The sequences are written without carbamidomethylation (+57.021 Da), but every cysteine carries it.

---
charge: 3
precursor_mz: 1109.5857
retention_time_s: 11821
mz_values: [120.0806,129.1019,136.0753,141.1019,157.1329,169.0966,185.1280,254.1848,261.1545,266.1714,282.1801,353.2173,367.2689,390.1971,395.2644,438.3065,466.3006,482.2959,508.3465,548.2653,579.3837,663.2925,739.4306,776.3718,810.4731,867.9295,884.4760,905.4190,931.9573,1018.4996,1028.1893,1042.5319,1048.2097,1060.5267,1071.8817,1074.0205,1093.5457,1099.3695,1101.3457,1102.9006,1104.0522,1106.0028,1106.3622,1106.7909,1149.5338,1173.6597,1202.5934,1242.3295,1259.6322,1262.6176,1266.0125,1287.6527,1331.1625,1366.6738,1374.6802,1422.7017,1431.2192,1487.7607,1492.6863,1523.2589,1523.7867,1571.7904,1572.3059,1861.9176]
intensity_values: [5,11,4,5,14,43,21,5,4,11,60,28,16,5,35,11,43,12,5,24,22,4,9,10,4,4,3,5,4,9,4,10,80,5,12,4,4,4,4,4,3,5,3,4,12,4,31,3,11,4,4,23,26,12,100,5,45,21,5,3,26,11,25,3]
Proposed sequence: IAPALISSGLSVVEQEKLDNLMLELDGTENK
Probability: 0.99
Calculated mass: 3325.7327 Da | Matched intensity: 77% | Source protein: Gamma-enolase (ENO2, P09104)
Ions assigned: 261.1545: y2, 390.1971: y3, 548.2653: y5, 663.2925: y6, 776.3718: y7, 905.4190: y8, 1018.4996: y9, 1149.5338: y10, 1262.6176: y11, 1861.9176: y16, 1202.5934: y21++, 1287.6527: y23++, 1331.1625: y24++, 1374.6802: y25++, 1431.2192: y26++, 1487.7607: y27++, 1048.2097: y29+++, 1071.8817: y30+++, 185.1280: b2, 282.1801: b3, 353.2173: b4, 466.3006: b5, 579.3837: b6, 810.4731: b9, 129.1019: y1-H2O, 1422.7017: y26-NH3++, 157.1329: a2, 254.1848: a3, 438.3065: a5, 141.1019: int. AP-CO, 169.0966: int. AP, 395.2644: int. PALI, 482.2959: int. PALIS

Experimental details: Sample from Homo sapiens. Experimental condition: material: cells; strain: 143B.TK- and its rho0 derivative (mixed); method: SILAC labelling, Q Exactive; silac mix: rho0 cells versus parental 143B.TK- cells. Peptides were fragmented with HCD.